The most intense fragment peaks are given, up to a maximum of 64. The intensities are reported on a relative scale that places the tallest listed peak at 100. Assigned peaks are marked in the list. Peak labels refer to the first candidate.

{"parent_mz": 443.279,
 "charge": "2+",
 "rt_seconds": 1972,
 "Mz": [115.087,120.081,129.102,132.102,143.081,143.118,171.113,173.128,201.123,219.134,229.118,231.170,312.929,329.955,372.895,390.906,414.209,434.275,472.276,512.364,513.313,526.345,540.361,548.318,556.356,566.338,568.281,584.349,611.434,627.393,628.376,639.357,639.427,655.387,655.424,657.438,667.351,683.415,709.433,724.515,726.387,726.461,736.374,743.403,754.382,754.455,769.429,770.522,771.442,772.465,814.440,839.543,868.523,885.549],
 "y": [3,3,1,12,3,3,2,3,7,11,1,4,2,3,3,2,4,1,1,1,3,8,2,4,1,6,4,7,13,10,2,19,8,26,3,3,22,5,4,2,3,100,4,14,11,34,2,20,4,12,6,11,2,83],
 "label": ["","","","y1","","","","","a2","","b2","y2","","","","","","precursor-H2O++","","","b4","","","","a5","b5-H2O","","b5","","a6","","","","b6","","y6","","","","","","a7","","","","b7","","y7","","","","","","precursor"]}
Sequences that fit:
* DLRKAAVL: firm, 99%
PTMs: none | Monoisotopic mass: 884.5444 Da | Matched intensity: 60% | Backbone bonds with an ion: 6 of 7 | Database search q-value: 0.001 | Measured neutral mass: 884.543 Da

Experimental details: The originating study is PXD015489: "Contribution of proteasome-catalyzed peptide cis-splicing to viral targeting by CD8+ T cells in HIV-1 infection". Species of origin: Homo sapiens. Sample details: strain: C8166; material: T cell line cells; treatment: HIV-1 IIIB infection; extract: HLA class I-bound peptides (W6/32 immunoprecipitation). Note that the peptides were measured with no protease digestion. Spectrometer: Orbitrap Fusion Lumos.